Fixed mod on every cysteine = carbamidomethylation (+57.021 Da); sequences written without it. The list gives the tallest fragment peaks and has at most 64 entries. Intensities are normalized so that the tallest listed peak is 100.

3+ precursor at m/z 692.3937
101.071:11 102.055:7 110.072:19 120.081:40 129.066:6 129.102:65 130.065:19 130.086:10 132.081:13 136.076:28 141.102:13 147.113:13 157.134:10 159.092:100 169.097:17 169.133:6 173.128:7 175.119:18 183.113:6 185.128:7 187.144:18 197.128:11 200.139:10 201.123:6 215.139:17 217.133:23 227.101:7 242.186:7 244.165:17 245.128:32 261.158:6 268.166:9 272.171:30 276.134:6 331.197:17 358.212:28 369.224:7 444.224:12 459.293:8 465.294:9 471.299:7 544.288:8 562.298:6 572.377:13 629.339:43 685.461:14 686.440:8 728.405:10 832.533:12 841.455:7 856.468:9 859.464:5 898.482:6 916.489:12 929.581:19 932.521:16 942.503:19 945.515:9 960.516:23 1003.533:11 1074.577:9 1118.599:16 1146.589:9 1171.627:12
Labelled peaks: 147.113 (y(1)) | 244.165 (y(2)) | 331.197 (y(3)) | 459.293 (y(4)) | 572.377 (y(5)) | 685.461 (y(6)) | 832.533 (y(7)) | 929.581 (y(8)) | 465.294 (y(8)++) | 562.298 (b(4)) | 859.464 (b(7)) | 960.516 (b(8)) | 1146.589 (b(9)) | 129.102 (y(1)-H2O) | 130.086 (y(1)-NH3) | 544.288 (b(4)-H2O) | 841.455 (b(7)-H2O) | 942.503 (b(8)-H2O) | 102.055 (a(1)) | 215.139 (a(2)) | 932.521 (a(8)) | 1118.599 (a(9)) | 169.133 (int(PV-CO)) | 173.128 (int(VT-CO)) | 183.113 (int(VT-H2O)) | 197.128 (int(PV)) | 201.123 (int(VT)) | 217.133 (int(PF-CO)) | 242.186 (int(IK)) | 245.128 (int(PF)) | 261.158 (int(FI)) | 358.212 (int(PFI)) | 471.299 (int(PFII)) | 120.081 (imm. F) | 136.076 (imm. Y) | 159.092 (imm. W)
ID: EIYRPVTTWPFIIKSPK
P(correct): 99%
Modifications: none; Elemental formula: C101H155N23O24; Monoisotopic mass: 2074.1615 Da; Explained intensity: 64%; Backbone bonds with an ion: 11 of 16; Protein's organism: Homo sapiens; Order not shown by the fragments: E1-R4, P5-T7
Likely co-fragmented peptide: TLPAFQVPYPPR (2+), giving 175.119 (y(1)) | 272.171 (y(2)) | 369.224 (y(3)) | 629.339 (y(5)) | 728.405 (y(6)) | 856.468 (y(7)) | 1003.533 (y(8)) | 1074.577 (y(9)) | 1171.627 (y(10))

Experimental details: The sample is from Homo sapiens. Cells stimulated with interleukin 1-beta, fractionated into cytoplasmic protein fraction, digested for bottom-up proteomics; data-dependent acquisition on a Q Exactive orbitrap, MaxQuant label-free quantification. Sample conditions: material: primary fibroblasts; treatment: interleukin 1-beta; extract: cytoplasmic fraction; method: Q Exactive, data-dependent, label-free. Digest: trypsin. Peptide fragmentation: HCD.